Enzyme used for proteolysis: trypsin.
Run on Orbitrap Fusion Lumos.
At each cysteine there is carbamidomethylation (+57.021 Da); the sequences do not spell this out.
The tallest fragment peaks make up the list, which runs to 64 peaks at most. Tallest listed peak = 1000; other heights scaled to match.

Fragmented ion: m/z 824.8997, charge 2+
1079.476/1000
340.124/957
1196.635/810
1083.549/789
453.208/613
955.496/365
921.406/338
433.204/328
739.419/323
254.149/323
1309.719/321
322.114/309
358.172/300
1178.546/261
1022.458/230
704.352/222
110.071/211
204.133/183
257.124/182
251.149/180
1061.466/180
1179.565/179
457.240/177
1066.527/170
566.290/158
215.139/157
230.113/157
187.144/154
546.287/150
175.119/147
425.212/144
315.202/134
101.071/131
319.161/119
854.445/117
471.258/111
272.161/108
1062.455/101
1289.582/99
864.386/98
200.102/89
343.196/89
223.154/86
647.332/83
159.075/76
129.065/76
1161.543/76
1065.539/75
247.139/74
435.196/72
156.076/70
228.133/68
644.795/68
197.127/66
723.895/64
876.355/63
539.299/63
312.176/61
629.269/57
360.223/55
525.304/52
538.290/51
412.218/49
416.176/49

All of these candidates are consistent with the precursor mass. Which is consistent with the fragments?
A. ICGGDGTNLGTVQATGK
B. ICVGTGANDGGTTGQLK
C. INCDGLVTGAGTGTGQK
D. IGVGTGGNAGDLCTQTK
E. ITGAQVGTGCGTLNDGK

ITGAQVGTGCGTLNDGK (E). How many b and y ions does each candidate match? 1 for A, 0 for B, 1 for C, 0 for D and 15 for E.

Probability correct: 99%
Annotation:
1079.476,y(11)
921.406,y(9)
433.204,y(4)
254.149,b(3)-H2O
358.172,internal TGAQ
1178.546,y(12)
1022.458,y(10)
704.352,y(7)
204.133,y(2)
257.124,internal GAQ
1061.466,y(11)-H2O
215.139,b(2)
230.113,internal TGA
187.144,a(2)
546.287,y(5)
315.202,a(4)
101.071,Q immonium
319.161,y(3)
471.258,b(5)
272.161,b(3)
1062.455,y(11)-NH3
1289.582,y(13)-NH3
864.386,y(8)
343.196,b(4)
647.332,y(6)
644.795,y(13)-H2O^2
197.127,b(2)-H2O
416.176,y(4)-NH3